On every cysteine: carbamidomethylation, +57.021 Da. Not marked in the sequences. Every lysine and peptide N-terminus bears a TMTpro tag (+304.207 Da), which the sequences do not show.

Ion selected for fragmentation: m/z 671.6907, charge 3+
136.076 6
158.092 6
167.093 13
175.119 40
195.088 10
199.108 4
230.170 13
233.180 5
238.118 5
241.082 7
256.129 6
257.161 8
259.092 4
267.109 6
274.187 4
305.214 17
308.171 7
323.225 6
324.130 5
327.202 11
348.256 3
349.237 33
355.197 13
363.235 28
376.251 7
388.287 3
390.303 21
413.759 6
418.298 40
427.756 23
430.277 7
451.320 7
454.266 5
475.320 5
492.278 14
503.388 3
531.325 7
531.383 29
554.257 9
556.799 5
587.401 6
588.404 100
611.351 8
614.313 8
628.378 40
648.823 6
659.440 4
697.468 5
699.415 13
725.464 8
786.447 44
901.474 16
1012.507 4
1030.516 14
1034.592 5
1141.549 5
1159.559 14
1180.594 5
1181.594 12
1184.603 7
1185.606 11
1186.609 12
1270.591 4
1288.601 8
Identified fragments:
ion	m/z
y1 +R	175.119
y2 +V	274.187
y4 +GV	430.277
y5 +T	531.325
y6 +P	628.378
y7 +A	699.415
y8 +S	786.447
y9 +D	901.474
y10 +E	1030.516
y11 +E	1159.559
y12 +E	1288.601
b1 +L	418.298
b2 +I	531.383
b3 +G	588.404
b4 +H	725.464
b4²⁺	363.235
b5²⁺ +E	427.756
b6²⁺ +E	492.278
b7²⁺ +E	556.799
b8²⁺ +D	614.313
y1-NH3	158.092
y2-NH3	257.161
y6-NH3	611.351
y10-H2O	1012.507
y11-H2O	1141.549
y12-H2O	1270.591
b9-H2O²⁺	648.823
a1	390.303
a2	503.388
a4	697.468
int(GH-CO)	167.093
int(GH)	195.088
int(PT)	199.108
int(SAP-H2O)	238.118
int(EE-H2O)	241.082
int(SAP)	256.129
int(EE)	259.092
int(HE)	267.109
int(IGH)	308.171
int(GHE)	324.130
int(PTGV)	355.197
int(PTGVV)	454.266
intact tag	305.214
Match: LIGHEEEDSAPTGVVR (very high, 99%)
Modifications: only the fixed ones
Error: +0.2 ppm
Intensity explained: 78%
Bonds covered: 14 of 15

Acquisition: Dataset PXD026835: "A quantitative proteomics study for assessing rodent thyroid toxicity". Organism: Rattus norvegicus. enzyme=trypsin. Data were collected with HCD fragmentation on Q Exactive HF.